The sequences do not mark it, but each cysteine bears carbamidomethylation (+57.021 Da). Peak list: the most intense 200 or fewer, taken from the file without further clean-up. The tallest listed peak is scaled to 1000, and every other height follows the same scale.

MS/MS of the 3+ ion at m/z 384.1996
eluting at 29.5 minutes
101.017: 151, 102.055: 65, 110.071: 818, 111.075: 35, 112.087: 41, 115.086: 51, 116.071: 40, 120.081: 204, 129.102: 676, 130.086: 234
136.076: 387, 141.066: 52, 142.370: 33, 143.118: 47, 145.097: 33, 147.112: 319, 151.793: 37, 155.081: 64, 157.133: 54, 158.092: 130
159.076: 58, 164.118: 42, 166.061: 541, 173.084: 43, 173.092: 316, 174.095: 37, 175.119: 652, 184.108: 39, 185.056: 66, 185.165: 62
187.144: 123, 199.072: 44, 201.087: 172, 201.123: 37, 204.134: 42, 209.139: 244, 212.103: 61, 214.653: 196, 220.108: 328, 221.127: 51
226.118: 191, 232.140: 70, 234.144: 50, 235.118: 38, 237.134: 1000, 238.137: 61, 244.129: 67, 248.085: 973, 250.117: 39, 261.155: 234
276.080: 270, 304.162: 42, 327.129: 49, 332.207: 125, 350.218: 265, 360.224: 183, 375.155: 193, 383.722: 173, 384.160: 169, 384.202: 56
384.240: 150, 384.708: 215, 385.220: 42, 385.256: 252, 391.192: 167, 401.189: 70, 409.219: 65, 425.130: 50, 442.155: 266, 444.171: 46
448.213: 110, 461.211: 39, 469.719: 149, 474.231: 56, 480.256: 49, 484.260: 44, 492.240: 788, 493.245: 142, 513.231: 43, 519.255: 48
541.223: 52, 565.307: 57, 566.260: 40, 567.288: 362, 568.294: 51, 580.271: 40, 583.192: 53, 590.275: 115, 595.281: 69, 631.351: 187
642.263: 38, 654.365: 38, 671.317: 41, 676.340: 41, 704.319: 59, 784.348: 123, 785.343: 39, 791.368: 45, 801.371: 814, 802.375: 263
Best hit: LVHPNDDVNK
Est. probability: 99%
Modifications: none
Formula: C49H79N15O17
Theoretical neutral mass: 1149.5778 Da
Cleavages seen: 9 of 9
Neutral mass: 1149.577 Da
Residues whose order the peaks leave open: none
Annotation:
110.071  Imm-H
111.075  Imm-H isotope
129.102  y1-H2O
130.086  y1-NH3
147.112  y1
185.165  a2
244.129  y2-NH3
261.155  y2
327.129  int(PND)
332.207  b3-H2O
350.218  b3
360.224  y3
384.202  precursor+++
401.189  y7++
442.155  int(PNDD)
444.171  int(NDDV)
469.719  y8++
519.255  y9++
541.223  int(PNDDV)
590.275  y5
676.340  b6
704.319  y6
784.348  y7-NH3
791.368  b7
801.371  y7
802.375  y7 isotope

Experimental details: Protease: trypsin. Recorded on Q Exactive HF.